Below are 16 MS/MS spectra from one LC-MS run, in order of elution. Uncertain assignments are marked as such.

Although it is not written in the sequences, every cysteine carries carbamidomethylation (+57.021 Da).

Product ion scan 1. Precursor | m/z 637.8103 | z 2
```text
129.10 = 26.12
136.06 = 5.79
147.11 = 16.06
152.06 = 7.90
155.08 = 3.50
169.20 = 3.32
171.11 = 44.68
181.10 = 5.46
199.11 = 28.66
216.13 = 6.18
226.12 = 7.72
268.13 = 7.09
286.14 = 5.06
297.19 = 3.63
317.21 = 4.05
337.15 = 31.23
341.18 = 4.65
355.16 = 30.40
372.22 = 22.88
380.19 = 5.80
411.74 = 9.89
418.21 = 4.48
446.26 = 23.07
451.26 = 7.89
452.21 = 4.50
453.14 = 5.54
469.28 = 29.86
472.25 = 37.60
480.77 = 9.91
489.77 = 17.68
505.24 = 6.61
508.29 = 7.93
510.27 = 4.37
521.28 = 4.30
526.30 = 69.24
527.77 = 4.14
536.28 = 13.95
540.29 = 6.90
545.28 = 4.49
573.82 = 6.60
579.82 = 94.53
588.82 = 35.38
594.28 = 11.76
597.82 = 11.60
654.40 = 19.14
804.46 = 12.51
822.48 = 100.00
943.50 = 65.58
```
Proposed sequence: unknown

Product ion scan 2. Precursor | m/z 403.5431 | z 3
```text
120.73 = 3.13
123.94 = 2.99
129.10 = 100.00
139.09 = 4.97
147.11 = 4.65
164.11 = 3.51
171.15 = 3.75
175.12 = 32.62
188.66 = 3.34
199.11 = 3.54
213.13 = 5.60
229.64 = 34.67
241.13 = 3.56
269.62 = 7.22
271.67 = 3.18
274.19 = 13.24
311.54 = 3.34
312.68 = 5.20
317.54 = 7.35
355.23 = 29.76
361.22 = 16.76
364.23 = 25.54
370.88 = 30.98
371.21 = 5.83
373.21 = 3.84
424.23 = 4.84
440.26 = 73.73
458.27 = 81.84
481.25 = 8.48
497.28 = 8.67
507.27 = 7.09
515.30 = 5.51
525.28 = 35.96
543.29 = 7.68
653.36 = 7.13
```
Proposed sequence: GVLS[Phospho]TRGPVSR - 70%; GVLST[Phospho]RGPVSR - 10%
Organism: Homo sapiens
Annotation, taking the likeliest candidate:
  175.12 y1
  361.22 y3
  458.27 y4
  229.64 y4²⁺
  515.30 y5
  440.26 y4-H2O
  497.28 y5-H2O
  139.09 b2-H2O
  653.36 b7-H3PO4
  129.10 a2
  370.88 precursor-H3PO4³⁺

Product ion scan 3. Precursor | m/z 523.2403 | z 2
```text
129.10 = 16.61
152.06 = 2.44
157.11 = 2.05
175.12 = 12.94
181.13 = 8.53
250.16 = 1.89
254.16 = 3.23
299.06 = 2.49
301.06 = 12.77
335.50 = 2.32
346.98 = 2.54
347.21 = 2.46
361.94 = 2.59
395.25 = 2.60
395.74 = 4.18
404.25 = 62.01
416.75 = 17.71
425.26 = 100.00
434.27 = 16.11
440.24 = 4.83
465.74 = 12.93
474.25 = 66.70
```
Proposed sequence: unknown

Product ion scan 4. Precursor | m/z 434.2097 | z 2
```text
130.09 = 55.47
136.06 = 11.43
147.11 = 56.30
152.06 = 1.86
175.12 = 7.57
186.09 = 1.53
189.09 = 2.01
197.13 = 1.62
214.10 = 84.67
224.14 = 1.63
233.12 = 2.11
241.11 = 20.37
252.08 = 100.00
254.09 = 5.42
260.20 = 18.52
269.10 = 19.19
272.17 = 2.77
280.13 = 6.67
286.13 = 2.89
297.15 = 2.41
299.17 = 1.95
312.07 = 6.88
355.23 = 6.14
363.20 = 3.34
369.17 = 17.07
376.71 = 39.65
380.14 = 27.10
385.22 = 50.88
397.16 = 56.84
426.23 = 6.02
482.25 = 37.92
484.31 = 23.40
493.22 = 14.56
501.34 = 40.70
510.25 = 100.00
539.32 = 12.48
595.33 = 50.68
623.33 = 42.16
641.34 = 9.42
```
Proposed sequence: unidentified

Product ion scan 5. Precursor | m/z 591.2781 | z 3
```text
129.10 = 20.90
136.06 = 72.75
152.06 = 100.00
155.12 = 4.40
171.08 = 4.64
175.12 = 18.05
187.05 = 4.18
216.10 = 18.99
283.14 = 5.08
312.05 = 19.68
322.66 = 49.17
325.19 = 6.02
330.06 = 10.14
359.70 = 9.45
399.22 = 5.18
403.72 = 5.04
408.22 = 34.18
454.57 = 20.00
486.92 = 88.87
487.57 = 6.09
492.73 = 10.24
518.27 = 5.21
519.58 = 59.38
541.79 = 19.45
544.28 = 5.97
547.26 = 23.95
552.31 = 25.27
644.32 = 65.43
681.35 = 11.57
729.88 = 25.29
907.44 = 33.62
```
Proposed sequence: TNPPTQKPPS[Phospho]PPMSGR - 85%
Calculated monoisotopic mass: 1770.8124 Da | Precursor error: +0.0 ppm | Organism: Homo sapiens
Annotation:
  175.12 y1
  547.26 y5
  644.32 y6
  322.66 y6²⁺
  519.58 y14³⁺
  216.10 b2
  907.44 y9-H3PO4
  681.35 y13-H3PO4²⁺
  729.88 y14-H3PO4²⁺
  552.31 PPTQK internal

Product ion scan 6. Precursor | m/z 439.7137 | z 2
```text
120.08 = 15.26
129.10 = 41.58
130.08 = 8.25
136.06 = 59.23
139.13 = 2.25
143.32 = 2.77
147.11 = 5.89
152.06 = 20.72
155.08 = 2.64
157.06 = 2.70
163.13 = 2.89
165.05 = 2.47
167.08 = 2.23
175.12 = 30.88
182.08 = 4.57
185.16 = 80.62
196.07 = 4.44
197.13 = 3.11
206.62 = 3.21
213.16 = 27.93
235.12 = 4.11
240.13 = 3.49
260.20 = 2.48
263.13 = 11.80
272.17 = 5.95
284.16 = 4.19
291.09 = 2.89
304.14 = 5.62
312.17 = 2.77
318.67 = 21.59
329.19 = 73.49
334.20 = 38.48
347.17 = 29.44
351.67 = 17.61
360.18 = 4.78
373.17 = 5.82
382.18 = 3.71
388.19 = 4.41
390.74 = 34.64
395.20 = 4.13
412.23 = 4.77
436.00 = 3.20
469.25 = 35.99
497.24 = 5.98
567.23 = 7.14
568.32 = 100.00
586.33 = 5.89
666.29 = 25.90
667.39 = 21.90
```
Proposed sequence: no reliable match

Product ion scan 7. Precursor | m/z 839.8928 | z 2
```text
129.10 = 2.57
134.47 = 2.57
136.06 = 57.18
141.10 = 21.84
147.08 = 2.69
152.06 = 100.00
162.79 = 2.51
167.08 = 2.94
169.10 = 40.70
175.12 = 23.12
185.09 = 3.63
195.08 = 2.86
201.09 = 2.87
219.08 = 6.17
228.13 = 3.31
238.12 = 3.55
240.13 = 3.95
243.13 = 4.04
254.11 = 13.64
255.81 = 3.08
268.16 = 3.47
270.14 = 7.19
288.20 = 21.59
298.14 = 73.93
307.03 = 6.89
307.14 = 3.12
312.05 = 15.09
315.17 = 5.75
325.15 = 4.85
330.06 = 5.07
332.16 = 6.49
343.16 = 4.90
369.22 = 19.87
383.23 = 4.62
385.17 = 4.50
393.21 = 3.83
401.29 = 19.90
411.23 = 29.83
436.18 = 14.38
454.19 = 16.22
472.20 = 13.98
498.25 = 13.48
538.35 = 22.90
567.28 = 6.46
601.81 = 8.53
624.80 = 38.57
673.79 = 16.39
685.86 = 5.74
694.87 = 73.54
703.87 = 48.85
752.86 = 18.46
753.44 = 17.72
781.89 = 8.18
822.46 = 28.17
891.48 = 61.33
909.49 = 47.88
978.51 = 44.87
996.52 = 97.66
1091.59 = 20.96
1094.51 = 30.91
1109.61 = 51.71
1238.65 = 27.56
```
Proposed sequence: SSPAELSSS[Phospho]SQHLLR - 95%
Calculated monoisotopic mass: 1677.7723 Da | Precursor error: -0.8 ppm | Organism: Homo sapiens
Annotation:
  175.12 y1
  288.20 y2
  401.29 y3
  538.35 y4
  753.44 y6
  1094.51 y9
  752.86 y13²⁺
  343.16 b4
  472.20 b5
  822.46 y7-H3PO4
  909.49 y8-H3PO4
  996.52 y9-H3PO4
  1109.61 y10-H3PO4
  1238.65 y11-H3PO4
  703.87 y13-H3PO4²⁺
  254.11 b3-H2O
  325.15 b4-H2O
  454.19 b5-H2O
  567.28 b6-H2O
  147.08 a2
  315.17 a4
  141.10 PA-CO internal
  167.08 SP-H2O internal
  169.10 PA internal
  185.09 SP internal
  201.09 AE internal
  243.13 EL internal
  298.14 PAE internal
  385.17 SPAE internal
  411.23 PAEL internal
  498.25 PAELS internal

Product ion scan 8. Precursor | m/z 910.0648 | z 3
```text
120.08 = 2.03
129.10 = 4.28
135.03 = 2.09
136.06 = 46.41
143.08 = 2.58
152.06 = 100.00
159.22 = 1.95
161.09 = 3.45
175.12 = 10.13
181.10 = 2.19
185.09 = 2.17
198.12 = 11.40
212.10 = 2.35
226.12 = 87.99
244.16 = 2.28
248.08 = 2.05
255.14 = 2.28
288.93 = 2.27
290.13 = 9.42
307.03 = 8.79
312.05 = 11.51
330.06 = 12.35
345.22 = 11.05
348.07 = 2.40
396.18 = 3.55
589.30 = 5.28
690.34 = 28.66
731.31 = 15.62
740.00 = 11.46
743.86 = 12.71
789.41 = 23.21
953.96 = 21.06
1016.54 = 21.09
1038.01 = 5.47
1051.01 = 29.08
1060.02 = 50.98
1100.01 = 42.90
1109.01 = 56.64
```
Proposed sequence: STPQPPS[Phospho]GKTT[Phospho]PNSGDVQVTEDAVR - 40%; STPQPPSGKT[Phospho]T[Phospho]PNSGDVQVTEDAVR - 15%; STPQPPS[Phospho]GKT[Phospho]TPNSGDVQVTEDAVR - 10%; ST[Phospho]PQPPSGKTT[Phospho]PNSGDVQVTEDAVR - 5%
Annotation, taking the likeliest candidate:
  175.12 y1
  345.22 y3
  589.30 y5
  690.34 y6
  789.41 y7
  1016.54 y9
  743.86 y14²⁺
  1109.01 y21-H3PO4²⁺
  396.18 b4-H2O
  161.09 a2

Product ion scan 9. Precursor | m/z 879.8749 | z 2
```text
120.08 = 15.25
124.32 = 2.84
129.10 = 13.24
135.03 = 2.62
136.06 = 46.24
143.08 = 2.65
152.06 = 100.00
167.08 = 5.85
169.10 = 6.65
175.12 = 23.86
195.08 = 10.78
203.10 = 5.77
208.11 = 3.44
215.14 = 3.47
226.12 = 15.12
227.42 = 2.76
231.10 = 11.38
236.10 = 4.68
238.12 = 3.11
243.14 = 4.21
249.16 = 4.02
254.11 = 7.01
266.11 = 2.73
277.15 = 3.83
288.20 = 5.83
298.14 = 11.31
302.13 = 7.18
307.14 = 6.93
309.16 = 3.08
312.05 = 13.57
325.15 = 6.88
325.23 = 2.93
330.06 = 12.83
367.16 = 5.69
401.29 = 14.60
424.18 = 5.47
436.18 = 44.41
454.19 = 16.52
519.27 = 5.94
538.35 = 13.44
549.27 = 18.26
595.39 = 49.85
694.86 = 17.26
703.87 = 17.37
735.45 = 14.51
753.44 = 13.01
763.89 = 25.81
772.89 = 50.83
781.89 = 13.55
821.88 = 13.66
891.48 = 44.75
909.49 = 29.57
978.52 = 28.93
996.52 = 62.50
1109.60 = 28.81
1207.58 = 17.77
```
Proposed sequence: SS[Phospho]PAELSSS[Phospho]SQHLLR - 35%; S[Phospho]SPAELSSS[Phospho]SQHLLR - 35%; SS[Phospho]PAELSS[Phospho]SSQHLLR - 10%; S[Phospho]SPAELSS[Phospho]SSQHLLR - 10%
Organism: Homo sapiens
Annotation, taking the likeliest candidate:
  175.12 y1
  288.20 y2
  401.29 y3
  538.35 y4
  753.44 y6
  1207.58 y10
  909.49 y8-H3PO4
  996.52 y9-H3PO4
  1109.60 y10-H3PO4
  703.87 y13-H3PO4²⁺
  254.11 b3-H3PO4
  325.15 b4-H3PO4
  454.19 b5-H3PO4
  298.14 PAE internal

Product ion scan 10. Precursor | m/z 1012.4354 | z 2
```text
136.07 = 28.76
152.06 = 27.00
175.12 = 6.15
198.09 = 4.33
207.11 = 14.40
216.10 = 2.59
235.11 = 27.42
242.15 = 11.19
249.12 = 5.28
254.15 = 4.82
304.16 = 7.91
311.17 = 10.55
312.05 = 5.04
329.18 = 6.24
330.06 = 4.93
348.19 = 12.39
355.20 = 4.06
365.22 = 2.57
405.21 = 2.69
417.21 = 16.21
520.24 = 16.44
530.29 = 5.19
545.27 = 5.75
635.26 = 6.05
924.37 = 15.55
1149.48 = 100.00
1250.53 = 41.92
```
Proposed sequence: AYLQSITPQGYS[Phospho]DSEER - 98%
Calculated monoisotopic mass: 2022.8572 Da | Precursor error: -0.5 ppm | Organism: Homo sapiens
Annotation:
  175.12 y1
  304.16 y2
  520.24 y4
  635.26 y5
  235.11 b2
  348.19 b3
  924.37 y8-H3PO4
  1149.48 y10-H3PO4
  1250.53 y11-H3PO4
  545.27 b5-H2O
  207.11 a2
  198.09 QS-H2O internal
  216.10 QS internal
  242.15 LQ internal
  311.17 LQS-H2O internal
  329.18 LQS internal
  405.21 YLQ internal

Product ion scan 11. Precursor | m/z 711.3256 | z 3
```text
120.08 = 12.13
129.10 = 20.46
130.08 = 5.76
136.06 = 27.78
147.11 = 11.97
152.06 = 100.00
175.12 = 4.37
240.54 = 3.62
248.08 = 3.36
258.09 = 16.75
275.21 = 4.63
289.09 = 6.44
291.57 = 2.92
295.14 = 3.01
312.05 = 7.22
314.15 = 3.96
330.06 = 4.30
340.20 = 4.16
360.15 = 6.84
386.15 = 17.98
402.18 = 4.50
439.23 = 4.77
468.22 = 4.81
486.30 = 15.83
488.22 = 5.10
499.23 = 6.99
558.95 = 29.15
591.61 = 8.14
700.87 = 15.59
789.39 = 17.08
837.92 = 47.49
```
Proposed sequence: [Gln->pyro-Glu]-QFTPCQLLADHANS[Phospho]PNKK - 90%
Calculated monoisotopic mass: 2130.9558 Da | Precursor error: -0.4 ppm | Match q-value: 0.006 | Organism: Homo sapiens
Annotation:
  147.11 y1
  275.21 y2
  486.30 y4
  488.22 y8²⁺
  591.61 y15³⁺
  360.15 b3
  129.10 y1-H2O
  130.08 y1-NH3
  439.23 y8-H3PO4²⁺
  789.39 y14-H3PO4²⁺
  837.92 y15-H3PO4²⁺
  340.20 PNK internal
  386.15 PCQ internal
  402.18 CQL internal
  499.23 PCQL internal
  120.08 immonium F

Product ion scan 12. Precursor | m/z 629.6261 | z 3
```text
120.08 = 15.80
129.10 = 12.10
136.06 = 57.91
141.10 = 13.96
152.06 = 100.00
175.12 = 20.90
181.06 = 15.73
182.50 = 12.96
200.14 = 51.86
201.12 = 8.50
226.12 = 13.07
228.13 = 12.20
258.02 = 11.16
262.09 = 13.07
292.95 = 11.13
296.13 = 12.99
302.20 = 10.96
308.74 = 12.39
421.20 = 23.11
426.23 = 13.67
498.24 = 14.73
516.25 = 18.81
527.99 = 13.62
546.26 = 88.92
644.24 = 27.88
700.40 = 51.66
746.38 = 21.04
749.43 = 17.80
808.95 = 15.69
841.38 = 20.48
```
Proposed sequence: unassigned

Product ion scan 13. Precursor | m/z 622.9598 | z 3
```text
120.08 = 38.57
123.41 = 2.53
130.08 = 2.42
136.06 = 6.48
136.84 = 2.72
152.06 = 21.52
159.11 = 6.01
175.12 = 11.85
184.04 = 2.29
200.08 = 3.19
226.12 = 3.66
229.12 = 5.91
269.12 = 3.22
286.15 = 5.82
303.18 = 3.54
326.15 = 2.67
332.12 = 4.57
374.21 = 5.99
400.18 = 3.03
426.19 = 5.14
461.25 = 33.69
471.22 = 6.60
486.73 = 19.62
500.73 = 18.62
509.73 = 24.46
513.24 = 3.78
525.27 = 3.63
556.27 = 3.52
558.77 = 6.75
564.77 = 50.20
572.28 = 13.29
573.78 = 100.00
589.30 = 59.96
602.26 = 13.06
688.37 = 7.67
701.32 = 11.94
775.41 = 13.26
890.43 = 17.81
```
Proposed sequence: unknown

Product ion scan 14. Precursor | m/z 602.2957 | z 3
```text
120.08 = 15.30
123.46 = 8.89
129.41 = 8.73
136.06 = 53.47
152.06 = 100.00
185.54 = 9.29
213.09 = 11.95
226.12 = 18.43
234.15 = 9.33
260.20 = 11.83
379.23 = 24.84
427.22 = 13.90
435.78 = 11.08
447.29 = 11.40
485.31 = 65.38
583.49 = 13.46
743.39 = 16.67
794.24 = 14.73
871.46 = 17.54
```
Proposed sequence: QIS[Phospho]LPDLSQEEPQLK - 65%; QISLPDLS[Phospho]QEEPQLK - 25%
Organism: Homo sapiens
Annotation, taking the likeliest candidate:
  260.20 y2
  485.31 y4
  743.39 y6
  871.46 y7
  427.22 y7-H2O²⁺

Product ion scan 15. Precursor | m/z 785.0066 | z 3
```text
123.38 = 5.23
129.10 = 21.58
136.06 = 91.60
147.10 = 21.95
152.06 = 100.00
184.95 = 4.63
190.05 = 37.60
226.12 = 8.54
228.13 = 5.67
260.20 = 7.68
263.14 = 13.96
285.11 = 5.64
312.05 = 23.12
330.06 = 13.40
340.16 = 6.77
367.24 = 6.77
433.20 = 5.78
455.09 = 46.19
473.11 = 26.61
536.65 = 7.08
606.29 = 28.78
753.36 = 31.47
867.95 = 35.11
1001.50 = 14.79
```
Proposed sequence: not identified

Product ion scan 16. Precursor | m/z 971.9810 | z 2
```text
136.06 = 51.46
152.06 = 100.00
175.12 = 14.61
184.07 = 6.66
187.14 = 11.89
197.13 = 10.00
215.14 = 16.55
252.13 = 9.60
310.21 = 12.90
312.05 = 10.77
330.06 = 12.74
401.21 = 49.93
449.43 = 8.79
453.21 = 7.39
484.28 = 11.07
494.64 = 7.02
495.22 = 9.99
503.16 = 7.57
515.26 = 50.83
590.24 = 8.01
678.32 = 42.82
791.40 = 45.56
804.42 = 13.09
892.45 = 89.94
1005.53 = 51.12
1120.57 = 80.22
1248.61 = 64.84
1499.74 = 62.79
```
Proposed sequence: ITIS[Phospho]SLQDLTLYNPER - 80%; ITISS[Phospho]LQDLTLYNPER - 15%
Organism: Homo sapiens
Annotation, taking the likeliest candidate:
  175.12 y1
  401.21 y3
  515.26 y4
  678.32 y5
  791.40 y6
  892.45 y7
  1005.53 y8
  1120.57 y9
  1248.61 y10
  215.14 b2
  495.22 b4
  197.13 b2-H2O
  310.21 b3-H2O
  484.28 b5-H3PO4
  187.14 a2

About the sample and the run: The sample was sourced from Homo sapiens. Sample details: material: cancer cell line. Proteolytic enzyme: trypsin. The instrument was Q Exactive Plus.